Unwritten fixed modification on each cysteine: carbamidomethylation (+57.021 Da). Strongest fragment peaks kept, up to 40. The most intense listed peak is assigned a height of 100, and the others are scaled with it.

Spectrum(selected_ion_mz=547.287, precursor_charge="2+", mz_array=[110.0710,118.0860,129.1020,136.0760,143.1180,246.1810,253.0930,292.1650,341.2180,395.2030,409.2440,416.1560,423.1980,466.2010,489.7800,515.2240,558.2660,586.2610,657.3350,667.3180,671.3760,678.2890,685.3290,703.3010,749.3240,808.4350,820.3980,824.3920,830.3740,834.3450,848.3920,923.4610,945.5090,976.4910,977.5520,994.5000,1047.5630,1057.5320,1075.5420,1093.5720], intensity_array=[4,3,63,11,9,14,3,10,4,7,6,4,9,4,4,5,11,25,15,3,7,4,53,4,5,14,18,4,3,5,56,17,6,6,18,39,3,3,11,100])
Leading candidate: GLDHYVYKV
Estimated probability: 99%
Lower-ranked matches: none in contention
Mods: none | Explained intensity: 70% | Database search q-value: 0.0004 | Source protein: Probable helicase with zinc finger domain (HELZ, P42694) | Precursor neutral mass: 1092.559 Da
Interpreted peaks:
110.0710 immonium H
118.0860 y1
136.0760 immonium Y
143.1180 a2
246.1810 y2
253.0930 int. DH
292.1650 int. YK
395.2030 a4
409.2440 y3
416.1560 int. DHY
423.1980 b4
515.2240 int. DHYV
558.2660 a5
586.2610 b5
657.3350 a6
667.3180 b6-H2O
671.3760 y5
685.3290 b6
808.4350 y6
820.3980 a7
830.3740 b7-H2O
848.3920 b7
923.4610 y7
976.4910 b8
1093.5720 parent

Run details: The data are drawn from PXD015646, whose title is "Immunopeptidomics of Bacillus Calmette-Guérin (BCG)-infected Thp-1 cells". The sample: organism: Homo sapiens infected with Mycobacterium bovis BCG; strain: THP-1; material: macrophage-like cells (PMA-differentiated); treatment: infection with BCG-GFP; extract: HLA class I-bound peptides (W6/32 immunoprecipitation); fraction: pooled odd HPLC fractions. Which protease was used? None; the peptides were measured undigested. The mass spectrometer used for acquisition was Orbitrap Fusion Lumos.